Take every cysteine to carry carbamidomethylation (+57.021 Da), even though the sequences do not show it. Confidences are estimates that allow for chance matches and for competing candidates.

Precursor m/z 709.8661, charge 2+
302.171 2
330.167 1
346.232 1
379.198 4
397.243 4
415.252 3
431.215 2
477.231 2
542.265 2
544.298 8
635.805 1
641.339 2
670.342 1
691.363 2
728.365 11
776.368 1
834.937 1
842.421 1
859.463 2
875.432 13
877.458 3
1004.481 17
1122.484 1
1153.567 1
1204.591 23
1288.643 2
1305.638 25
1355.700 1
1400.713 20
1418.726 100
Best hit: LTK(+72.02)EFSVYMTK (confidence 0.90)
Modified residues: lactylation on K3
Formula: C65H103N13O20S
Calculated monoisotopic mass: 1417.7163 Da
Mass error: +0.9 ppm
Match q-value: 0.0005
From protein: Aspartate aminotransferase, mitochondrial (Got2, P05202)
Interpreted peaks:
302.171,TK(+72.02) internal
330.167,K(+72.02)E internal
379.198,y3
397.243,b3-H2O
415.252,b3
431.215,TK(+72.02)E internal
477.231,K(+72.02)EF internal
542.265,y4
544.298,b4
641.339,y5
691.363,b5
728.365,y6
859.463,b7-H2O
875.432,y7
877.458,b7
1004.481,y8
1153.567,b9-H2O
1204.591,y9
1305.638,y10
1418.726,precursor

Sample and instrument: organism=Mus musculus. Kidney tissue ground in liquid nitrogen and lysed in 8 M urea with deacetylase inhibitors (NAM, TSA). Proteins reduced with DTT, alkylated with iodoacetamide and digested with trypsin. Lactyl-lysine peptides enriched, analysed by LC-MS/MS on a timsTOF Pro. The sample: material: kidney. Proteins were digested with trypsin. The instrument in this experiment was timsTOF Pro. Charge deconvolution was applied to those fragments whose charge was readable.